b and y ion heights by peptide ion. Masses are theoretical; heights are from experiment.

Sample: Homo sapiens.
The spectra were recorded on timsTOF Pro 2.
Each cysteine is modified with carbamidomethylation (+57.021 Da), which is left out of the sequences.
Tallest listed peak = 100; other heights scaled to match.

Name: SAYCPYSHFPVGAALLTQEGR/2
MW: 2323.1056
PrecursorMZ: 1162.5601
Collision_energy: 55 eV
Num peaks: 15
322.140 51 b3
590.289 61 y5
703.373 62 y6
816.457 48 y7
829.319 100 b7
887.495 75 y8
958.532 72 y9
966.377 43 b8
1015.553 41 y10
1113.446 68 b9
1114.621 6 y11
1211.674 37 y12
1358.743 44 y13
1366.589 23 b12
1495.802 82 y14

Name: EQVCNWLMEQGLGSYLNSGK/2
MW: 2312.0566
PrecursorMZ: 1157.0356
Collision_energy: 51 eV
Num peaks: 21
357.177 69 b3
405.209 63 y4
517.208 62 b4
518.293 63 y5
631.250 86 b5
681.357 51 y6
768.389 94 y7
817.330 8 b6
825.410 94 y8
930.414 67 b7
938.494 48 y9
995.516 61 y10
1061.454 39 b8
1123.574 80 y11
1190.497 33 b9
1252.617 55 y12
1318.555 100 b10
1383.657 72 y13
1488.661 16 b12
1496.741 60 y14
1545.682 37 b13

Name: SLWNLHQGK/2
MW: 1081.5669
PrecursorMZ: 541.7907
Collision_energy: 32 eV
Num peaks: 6
332.193 75 y3
469.252 100 y4
582.336 65 y5
614.330 58 b5
696.379 40 y6
882.458 36 y7

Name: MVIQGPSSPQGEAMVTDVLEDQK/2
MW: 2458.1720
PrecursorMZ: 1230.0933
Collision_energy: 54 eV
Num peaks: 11
275.171 59 y2
390.198 58 y3
472.259 57 b4
519.241 63 y4
529.280 65 b5
713.365 16 b7
731.393 22 y6
800.397 28 b8
846.420 37 y7
1046.536 39 y9
1177.577 100 y10

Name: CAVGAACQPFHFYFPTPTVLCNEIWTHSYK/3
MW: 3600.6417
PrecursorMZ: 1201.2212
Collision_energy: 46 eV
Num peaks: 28
388.165 37 b4
397.208 33 y3
459.202 86 b5
530.239 53 b6
534.267 81 y4
600.258 100 b11++
635.315 40 y5
669.301 54 y10++
690.270 36 b7
755.324 67 b13++
818.328 61 b8
821.394 53 y6
828.858 62 b14++
874.427 44 y14++
927.908 38 b16++
934.478 17 y7
973.477 48 y16++
1047.012 54 y17++
1076.493 61 b19++
1177.564 52 y9
1199.508 18 b11
1202.078 35 y19++
1337.594 29 y10
1392.668 46 y22++
1450.678 12 y11
1509.640 32 b13
1536.712 50 y24++
1656.709 31 b14

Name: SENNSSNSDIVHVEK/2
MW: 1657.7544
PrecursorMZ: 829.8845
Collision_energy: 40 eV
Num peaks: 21
276.155 78 y2
331.125 24 b3
375.224 42 y3
445.168 59 b4
512.283 100 y4
532.200 47 b5
611.351 20 y5
619.232 26 b6
724.435 54 y6
733.275 44 b7
820.307 40 b8
839.462 32 y7
926.494 39 y8
935.334 36 b9
1040.537 38 y9
1048.418 25 b10
1127.569 26 y10
1147.486 12 b11
1214.601 6 y11
1284.545 49 b12
1383.614 27 b13

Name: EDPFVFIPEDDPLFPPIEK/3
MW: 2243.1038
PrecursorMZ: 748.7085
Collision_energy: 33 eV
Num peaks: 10
245.077 40 b2
342.130 52 b3
583.345 43 y5
588.266 48 b5
698.853 41 y12++
730.413 100 y6
735.335 37 b6
843.497 13 y7
848.419 31 b7
1074.514 18 b9

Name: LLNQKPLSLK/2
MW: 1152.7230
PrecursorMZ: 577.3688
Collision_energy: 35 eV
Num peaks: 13
227.175 42 b2
260.197 37 y2
347.229 28 y3
460.313 50 y4
469.277 15 b4
557.366 100 y5
597.372 42 b5
685.461 43 y6
813.519 20 y7
894.541 28 b8
927.562 29 y8
1007.625 32 b9
1040.646 53 y9

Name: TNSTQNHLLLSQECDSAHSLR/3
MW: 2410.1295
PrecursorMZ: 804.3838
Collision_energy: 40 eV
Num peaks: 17
303.130 88 b3
448.715 88 b8++
512.294 47 y4
645.281 55 y11++
670.363 32 y6
701.823 99 y12++
783.338 100 b7
785.390 50 y7
883.436 50 y15++
896.422 40 b8
940.458 66 y16++
945.421 99 y8
1009.506 18 b9
1074.463 47 y9
1098.527 49 y19++
1209.622 8 b11
1289.554 27 y11

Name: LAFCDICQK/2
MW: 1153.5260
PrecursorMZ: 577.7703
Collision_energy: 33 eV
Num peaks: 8
332.197 48 b3
435.202 35 y3
548.286 50 y4
607.254 61 b5
663.313 100 y5
823.344 65 y6
970.412 67 y7
1041.449 70 y8

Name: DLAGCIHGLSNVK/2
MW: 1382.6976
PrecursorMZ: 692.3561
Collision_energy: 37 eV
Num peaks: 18
229.118 58 b2
357.177 16 b4
447.256 22 y4
517.208 22 b5
617.362 49 y6
630.292 17 b6
754.421 100 y7
767.350 33 b7
824.372 24 b8
867.505 44 y8
937.456 25 b9
1024.488 8 b10
1027.535 7 y9
1084.557 15 y10
1138.531 11 b11
1155.594 19 y11
1237.599 18 b12
1268.678 16 y12

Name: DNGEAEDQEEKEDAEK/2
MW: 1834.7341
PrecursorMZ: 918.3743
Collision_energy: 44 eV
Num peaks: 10
287.099 43 b3
347.193 94 y3
416.141 100 b4
462.219 40 y4
591.262 29 y5
731.248 23 b7
988.349 37 b9
1220.528 81 y10
1374.529 30 b12
1420.607 31 y12

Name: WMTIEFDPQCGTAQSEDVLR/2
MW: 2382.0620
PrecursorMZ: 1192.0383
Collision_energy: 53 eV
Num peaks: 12
387.271 93 y3
419.175 64 b3
532.259 68 b4
661.301 49 b5
718.373 100 y6
917.469 20 y8
923.397 37 b7
1018.516 84 y9
1075.538 44 y10
1308.539 44 b10
1363.627 41 y12
1460.680 94 y13